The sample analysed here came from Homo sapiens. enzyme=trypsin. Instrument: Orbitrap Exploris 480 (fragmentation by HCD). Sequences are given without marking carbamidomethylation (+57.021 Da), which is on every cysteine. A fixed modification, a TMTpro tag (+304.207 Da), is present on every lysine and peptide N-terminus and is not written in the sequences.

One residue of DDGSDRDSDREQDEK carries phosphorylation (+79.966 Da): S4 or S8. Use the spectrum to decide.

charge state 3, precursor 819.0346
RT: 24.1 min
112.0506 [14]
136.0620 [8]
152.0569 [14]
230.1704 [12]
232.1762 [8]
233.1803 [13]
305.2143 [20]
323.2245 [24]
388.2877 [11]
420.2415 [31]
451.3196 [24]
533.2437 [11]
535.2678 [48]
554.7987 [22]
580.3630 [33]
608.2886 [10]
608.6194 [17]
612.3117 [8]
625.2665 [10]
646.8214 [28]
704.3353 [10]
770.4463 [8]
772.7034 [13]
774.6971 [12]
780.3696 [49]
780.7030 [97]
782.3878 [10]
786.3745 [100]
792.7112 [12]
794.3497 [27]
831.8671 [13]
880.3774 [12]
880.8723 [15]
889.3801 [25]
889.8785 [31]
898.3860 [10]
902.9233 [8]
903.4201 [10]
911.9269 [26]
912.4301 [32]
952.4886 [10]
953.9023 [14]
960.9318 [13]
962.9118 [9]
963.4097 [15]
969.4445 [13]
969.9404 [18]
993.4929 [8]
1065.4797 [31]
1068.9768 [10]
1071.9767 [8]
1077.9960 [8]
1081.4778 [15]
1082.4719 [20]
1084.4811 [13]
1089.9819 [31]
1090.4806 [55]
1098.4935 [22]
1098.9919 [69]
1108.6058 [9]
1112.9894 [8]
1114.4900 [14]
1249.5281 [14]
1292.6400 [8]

Modified at S8: DDGSDRDS[Phospho]DREQDEK. b7++ at 533.2437, b5 at 794.3497 and b7 at 1065.4797 can be matched with the modification on S8, but not with it on S4.

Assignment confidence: 0.99
Assigned peaks: 305.2143 whole tag | 420.2415 b1 | 451.3196 y1 | 533.2437 b7++ | 535.2678 b2 | 554.7987 y6++ | 580.3630 y2 | 612.3117 y7++ | 625.2665 b9-H3PO4++ | 646.8214 y8-H3PO4++ | 704.3353 y9-H3PO4++ | 782.3878 y10-H3PO4++ | 786.3745 parent-H3PO4+++ | 794.3497 b5 | 831.8671 b12-H3PO4++ | 880.3774 y11-NH3++ | 880.8723 y11-NH3++ isotope | 889.3801 b13-H3PO4++ | 889.8785 b13-H3PO4++ isotope | 911.9269 y13-H3PO4++ | 912.4301 y13-H3PO4++ isotope | 952.4886 y5 | 953.9023 b14-H3PO4++ | 969.4445 y14-H3PO4++ | 969.9404 y14-H3PO4++ isotope | 1065.4797 b7 | 1108.6058 y6 | 1249.5281 b9-H3PO4 | 1292.6400 y8-H3PO4